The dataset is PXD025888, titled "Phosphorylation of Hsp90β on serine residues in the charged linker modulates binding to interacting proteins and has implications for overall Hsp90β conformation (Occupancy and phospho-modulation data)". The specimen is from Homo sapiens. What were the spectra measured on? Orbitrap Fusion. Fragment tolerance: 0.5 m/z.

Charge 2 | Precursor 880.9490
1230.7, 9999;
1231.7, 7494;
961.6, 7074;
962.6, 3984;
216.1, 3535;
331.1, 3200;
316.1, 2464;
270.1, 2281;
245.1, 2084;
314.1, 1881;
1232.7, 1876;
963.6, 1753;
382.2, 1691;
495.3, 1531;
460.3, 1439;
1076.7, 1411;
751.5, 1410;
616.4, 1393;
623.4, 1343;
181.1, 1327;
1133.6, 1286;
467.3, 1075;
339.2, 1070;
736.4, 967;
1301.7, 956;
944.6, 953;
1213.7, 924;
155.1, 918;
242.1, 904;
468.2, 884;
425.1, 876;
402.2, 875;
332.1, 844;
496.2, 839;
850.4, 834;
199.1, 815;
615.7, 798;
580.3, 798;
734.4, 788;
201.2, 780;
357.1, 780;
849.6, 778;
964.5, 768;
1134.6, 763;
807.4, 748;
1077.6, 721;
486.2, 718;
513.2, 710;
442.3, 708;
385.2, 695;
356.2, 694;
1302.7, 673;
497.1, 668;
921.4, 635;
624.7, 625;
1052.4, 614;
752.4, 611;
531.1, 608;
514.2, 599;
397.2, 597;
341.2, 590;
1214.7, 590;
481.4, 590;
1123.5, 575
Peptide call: SQDEAPGDPIQQLNLK[Label:13C(6)15N(2)] (near certain, 99%)
Calculated monoisotopic mass: 1759.8832 Da | Intensity explained: 63% | Bonds covered: 12 of 15 | Taxon: Homo sapiens | Measured neutral mass: 1759.883 Da
Assignments:
1230.7, 9999 "y11";
1231.7, 7494 "y11+i";
961.6, 7074 "y8";
962.6, 3984 "y8+i";
216.1, 3535 "b2";
331.1, 3200 "b3";
316.1, 2464 "unassigned";
270.1, 2281 "unassigned";
245.1, 2084 "unassigned";
314.1, 1881 "b3-NH3";
1232.7, 1876 "unassigned";
963.6, 1753 "unassigned";
382.2, 1691 "y3";
495.3, 1531 "y4";
460.3, 1439 "b4";
1076.7, 1411 "y9";
751.5, 1410 "y6";
616.4, 1393 "unassigned";
623.4, 1343 "y5";
181.1, 1327 "unassigned";
1133.6, 1286 "y10";
467.3, 1075 "unassigned";
339.2, 1070 "unassigned";
736.4, 967 "unassigned";
1301.7, 956 "y12";
944.6, 953 "y8-NH3";
1213.7, 924 "y11-NH3";
155.1, 918 "y1";
242.1, 904 "unassigned";
468.2, 884 "unassigned";
425.1, 876 "unassigned";
402.2, 875 "unassigned";
332.1, 844 "unassigned";
496.2, 839 "unassigned";
850.4, 834 "unassigned";
199.1, 815 "b2-NH3";
615.7, 798 "unassigned";
580.3, 798 "unassigned";
734.4, 788 "y6-NH3";
201.2, 780 "unassigned";
357.1, 780 "unassigned";
849.6, 778 "unassigned";
964.5, 768 "unassigned";
1134.6, 763 "y10+i";
807.4, 748 "unassigned";
1077.6, 721 "y9+i";
486.2, 718 "unassigned";
513.2, 710 "b5-H2O";
442.3, 708 "b4-H2O";
385.2, 695 "unassigned";
356.2, 694 "unassigned";
1302.7, 673 "y12+i";
497.1, 668 "unassigned";
921.4, 635 "unassigned";
624.7, 625 "unassigned";
1052.4, 614 "unassigned";
752.4, 611 "y6+i";
531.1, 608 "b5";
514.2, 599 "unassigned";
397.2, 597 "unassigned";
341.2, 590 "unassigned";
1214.7, 590 "y11-NH3+i";
481.4, 590 "y8²⁺";
1123.5, 575 "unassigned"